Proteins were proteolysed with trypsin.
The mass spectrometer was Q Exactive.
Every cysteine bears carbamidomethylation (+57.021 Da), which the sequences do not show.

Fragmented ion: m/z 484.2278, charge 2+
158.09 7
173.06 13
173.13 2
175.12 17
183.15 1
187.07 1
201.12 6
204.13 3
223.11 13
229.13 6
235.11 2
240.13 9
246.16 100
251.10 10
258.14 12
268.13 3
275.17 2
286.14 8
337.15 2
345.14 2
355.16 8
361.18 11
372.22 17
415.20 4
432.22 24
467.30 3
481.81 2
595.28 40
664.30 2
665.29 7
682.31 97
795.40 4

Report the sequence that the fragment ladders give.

The precursor at m/z 484.2278, charge 2+, has a neutral mass of 966.441 Da.

y fragments, read from the C-terminus, starting with one water and one proton (19.018):
y1 175.12: +156.10 = R
y2 246.16: +71.04 = A
y3 361.18: +115.02 = D
y4 432.22: +71.04 = A
y5 595.28: +163.06 = Y
y6 682.31: +87.03 = S
y7 795.40: +113.09 = L/I
From: last y ion; to: whole peptide (MH+); difference: 172.05 = perhaps D + G (order unknown)

The b series is read from the N-terminus and starts from a proton (1.007):
b2 173.06: +172.05 = perhaps D + G (order unknown)
b3 286.14: +113.08 = L/I

These steps get as far as [172.05 Da]LSYADAR, leaving the gaps open. Read L as L or I.

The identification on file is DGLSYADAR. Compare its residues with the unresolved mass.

172.05: DG, 172.048 by calculation
Calculated mass 966.441 Da; observed 966.441 Da.

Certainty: 0.99
Fragment annotation:
y1: 175.12
y2: 246.16
y3: 361.18
y4: 432.22
y5: 595.28
y6: 682.31
y7: 795.40
b2: 173.06
b3: 286.14
y1-NH3: 158.09
y2-NH3: 229.13
y4-NH3: 415.20
y6-H2O: 664.30
y6-NH3: 665.29
b3-H2O: 268.13
b4-H2O: 355.16
a3: 258.14
LS-CO internal: 173.13
AD internal: 187.07
LS internal: 201.12
SY-CO internal: 223.11
YA internal: 235.11
SY internal: 251.10